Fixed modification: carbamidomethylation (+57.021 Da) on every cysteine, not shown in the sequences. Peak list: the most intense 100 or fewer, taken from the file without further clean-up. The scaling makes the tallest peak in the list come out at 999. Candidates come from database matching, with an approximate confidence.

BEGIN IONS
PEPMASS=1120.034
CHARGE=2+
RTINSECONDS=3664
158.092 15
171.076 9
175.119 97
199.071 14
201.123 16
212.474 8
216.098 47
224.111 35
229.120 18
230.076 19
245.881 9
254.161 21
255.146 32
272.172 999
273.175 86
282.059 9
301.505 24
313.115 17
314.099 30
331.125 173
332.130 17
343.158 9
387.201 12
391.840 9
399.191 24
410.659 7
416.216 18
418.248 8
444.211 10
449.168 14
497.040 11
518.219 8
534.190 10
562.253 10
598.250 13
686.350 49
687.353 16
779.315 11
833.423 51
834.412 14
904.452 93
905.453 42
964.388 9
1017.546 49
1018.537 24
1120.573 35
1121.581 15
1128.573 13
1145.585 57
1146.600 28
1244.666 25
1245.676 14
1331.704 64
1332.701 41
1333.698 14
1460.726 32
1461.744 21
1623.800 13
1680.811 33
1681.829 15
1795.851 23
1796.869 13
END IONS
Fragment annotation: 175.119: y1 +R | 272.172: y2 +P | 387.201: y3 +D | 686.350: y6 +GEI | 833.423: y7 +F | 904.452: y8 +A | 1017.546: y9 +I | 1145.585: y10 +Q | 1244.666: y11 +V | 1331.704: y12 +S | 1460.726: y13 +E | 1623.800: y14 +Y | 1680.811: y15 +G | 1795.851: y16 +D | 216.098: b2 +TN | 331.125: b3 +D | 444.211: b4 +I | 779.315: b7 +DGY | 158.092: y1-NH3 | 254.161: y2-H2O | 255.146: y2-NH3 | 1128.573: y10-NH3 | 199.071: b2-NH3 | 313.115: b3-H2O | 314.099: b3-NH3 | 598.250: b6-H2O | 416.216: a4 | 201.123: internal-DI-CO | 229.120: internal-DI | 230.076: internal-ND | 273.175: y2 isotope | 332.130: b3 isotope | 687.353: y6 isotope | 905.453: y8 isotope | 1245.676: y11 isotope | 1332.701: y12 isotope | 1333.698: y12 2nd isotope | 1796.869: y16 isotope
ID: TNDIDGYESVQIAFGEIDPR (99%)
Modifications: none
Theoretical neutral mass: 2238.0441 Da
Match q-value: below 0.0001
Precursor neutral mass: 2238.053 Da
Residues the ladder does not order: T1-N2, G15-I17

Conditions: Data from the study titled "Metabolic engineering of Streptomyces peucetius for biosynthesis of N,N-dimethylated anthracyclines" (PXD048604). Sample species: Streptomyces peucetius subsp. caesius. The digestion used trypsin. The peptide ions were fragmented by HCD; the mass spectrometer was Q Exactive HF.